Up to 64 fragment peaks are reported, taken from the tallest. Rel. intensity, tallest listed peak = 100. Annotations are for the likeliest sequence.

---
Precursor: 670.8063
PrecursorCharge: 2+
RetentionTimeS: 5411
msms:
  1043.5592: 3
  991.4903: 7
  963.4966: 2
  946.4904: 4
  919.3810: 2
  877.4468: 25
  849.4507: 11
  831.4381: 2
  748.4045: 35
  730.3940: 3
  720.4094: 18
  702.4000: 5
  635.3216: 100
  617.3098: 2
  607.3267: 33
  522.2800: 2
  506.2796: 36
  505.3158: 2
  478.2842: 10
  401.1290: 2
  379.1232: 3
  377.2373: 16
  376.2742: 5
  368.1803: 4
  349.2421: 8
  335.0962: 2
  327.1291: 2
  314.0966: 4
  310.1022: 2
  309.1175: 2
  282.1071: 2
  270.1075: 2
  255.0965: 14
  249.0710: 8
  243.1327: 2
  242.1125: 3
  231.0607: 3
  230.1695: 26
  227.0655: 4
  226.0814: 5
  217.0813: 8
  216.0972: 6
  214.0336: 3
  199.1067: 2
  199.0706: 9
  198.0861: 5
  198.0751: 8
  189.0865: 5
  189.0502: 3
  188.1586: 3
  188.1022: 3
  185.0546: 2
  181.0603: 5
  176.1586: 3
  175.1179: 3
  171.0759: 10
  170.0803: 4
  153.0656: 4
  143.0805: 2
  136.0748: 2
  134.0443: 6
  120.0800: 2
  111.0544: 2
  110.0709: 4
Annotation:
635.3216 b3
506.2796 b2
748.4045 b4
607.3267 a3
230.1695 tag ion
877.4468 b5
720.4094 a4
377.2373 b1
849.4507 a5
478.2842 a2
199.0706 internal TD-H2O
217.0813 internal TD
249.0710 y2
349.2421 a1
991.4903 b6
216.0972 internal NT
134.0443 y1
189.0865 internal TD-CO
198.0861 internal NT-H2O
188.1022 internal NT-CO
231.0607 y2-H2O
730.3940 b4-H2O
243.1327 internal EL
617.3098 b3-H2O
120.0800 Imm-F
963.4966 a6
Top hit: (+229.16)-FEELENTDD
Reliability: confident, 99%
Theoretical neutral mass: 1339.5982 Da | Explained intensity: 75% | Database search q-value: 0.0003 | Protein match: Mesoderm induction early response protein 1 (MIER1, Q8N108) | Residues: 504-512

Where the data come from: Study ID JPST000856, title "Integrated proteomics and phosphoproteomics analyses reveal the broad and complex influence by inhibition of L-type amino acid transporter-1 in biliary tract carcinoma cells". The sample analysed here came from Homo sapiens. The sample was digested using trypsin. The data come from Q Exactive.